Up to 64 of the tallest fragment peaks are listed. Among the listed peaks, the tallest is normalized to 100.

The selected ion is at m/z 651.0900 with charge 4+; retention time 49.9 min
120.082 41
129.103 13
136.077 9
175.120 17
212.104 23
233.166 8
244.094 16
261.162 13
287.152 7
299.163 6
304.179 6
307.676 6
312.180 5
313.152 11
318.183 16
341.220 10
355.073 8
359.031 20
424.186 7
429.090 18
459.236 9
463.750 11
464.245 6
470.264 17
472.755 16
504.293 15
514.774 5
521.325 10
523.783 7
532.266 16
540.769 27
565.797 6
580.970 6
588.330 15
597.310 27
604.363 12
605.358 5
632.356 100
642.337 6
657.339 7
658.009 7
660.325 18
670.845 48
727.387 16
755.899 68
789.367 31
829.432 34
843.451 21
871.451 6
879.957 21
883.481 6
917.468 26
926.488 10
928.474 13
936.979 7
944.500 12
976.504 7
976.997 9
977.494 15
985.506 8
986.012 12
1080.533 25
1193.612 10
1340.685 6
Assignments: 632.356 = b5, 755.899 = y12²⁺, 670.845 = y10²⁺, 120.082 = immonium F, 829.432 = y13²⁺, 789.367 = y6, 540.769 = y8²⁺, 597.310 = y9²⁺, 917.468 = y7, 1080.533 = y8, 212.104 = PN internal, 843.451 = b7, 879.957 = y14²⁺, 660.325 = y5, 175.120 = y1, 727.387 = y11²⁺, 532.266 = y4, 318.183 = FGL internal, 472.755 = b8²⁺, 504.293 = b4, 977.494 = y16-NH3²⁺ M+1, 928.474 = y15-NH3²⁺, 261.162 = LF internal, 604.363 = a5, 986.012 = y16²⁺ M+1, 944.500 = b8, 313.152 = PNT internal, 463.750 = b8-H2O²⁺, 1193.612 = y9, 926.488 = b8-H2O, 459.236 = y7²⁺, 976.997 = y16-NH3²⁺, 136.077 = immonium Y, 233.166 = LF-CO internal, 985.506 = y16²⁺, 936.979 = y15²⁺, 287.152 = b2-NH3, 657.339 = y16³⁺, 976.504 = y16-H2O²⁺, 1340.685 = y10, 464.245 = b8-NH3²⁺, 307.676 = b5-H2O²⁺, 304.179 = b2, 871.451 = y14-NH3²⁺, 565.797 = b10-H2O²⁺, 312.180 = y2
Peptide: FRVTQPNTFGLFLYKEQGYHR (confidence 0.90)
Modifications: none
Elemental formula: C122H177N33O31
Calculated monoisotopic mass: 2600.3288 Da
Matched intensity: 82%
Cleavages seen: 17 of 20
Stretches of unproven order: F1-R2, V3-T4, G18-Y19

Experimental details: Source organism: Homo sapiens. The proteins had been digested by trypsin. Fragmentation = HCD.